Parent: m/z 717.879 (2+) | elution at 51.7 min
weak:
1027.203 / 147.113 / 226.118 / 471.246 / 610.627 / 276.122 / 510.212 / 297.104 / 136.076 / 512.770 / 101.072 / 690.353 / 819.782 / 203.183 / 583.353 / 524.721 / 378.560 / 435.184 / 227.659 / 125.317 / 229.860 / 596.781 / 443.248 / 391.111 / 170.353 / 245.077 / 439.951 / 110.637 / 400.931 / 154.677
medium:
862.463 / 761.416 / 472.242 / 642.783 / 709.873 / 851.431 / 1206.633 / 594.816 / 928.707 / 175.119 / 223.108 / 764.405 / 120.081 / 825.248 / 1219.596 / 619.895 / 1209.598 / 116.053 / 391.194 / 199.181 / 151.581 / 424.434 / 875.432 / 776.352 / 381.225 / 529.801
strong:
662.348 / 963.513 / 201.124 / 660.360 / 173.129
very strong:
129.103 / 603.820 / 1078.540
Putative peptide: DIKDTTVGTLSQ[Deamidated]R [0.99]
Theoretical neutral mass: 1433.7362 Da | Protein match: 26S proteasome non-ATPase regulatory subunit 7 (PSMD7, P51665) | Residues the ladder does not order: G8-L10, S11-Q12
Labelled peaks: 175.119 y1; 201.124 a2; 391.194 y3; 472.242 b4; 594.816 y11-H2O++; 603.820 y11++; 660.360 y12++; 662.348 y6; 761.416 y7; 862.463 y8; 963.513 y9; 1078.540 y10; 1206.633 y11

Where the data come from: Sample: Homo sapiens. Experimental condition: strain: SH-SY5Y; material: cells; genotype: tetracycline-inducible TrkA expression, induced; treatment: NGF, unstimulated control (SILAC mix); method: Q Exactive, triple SILAC labelling; extract: TrkA interactome pull-down; silac time points: 0, 5, 10 min. Digestion protease: trypsin. MS/MS fragmentation: HCD.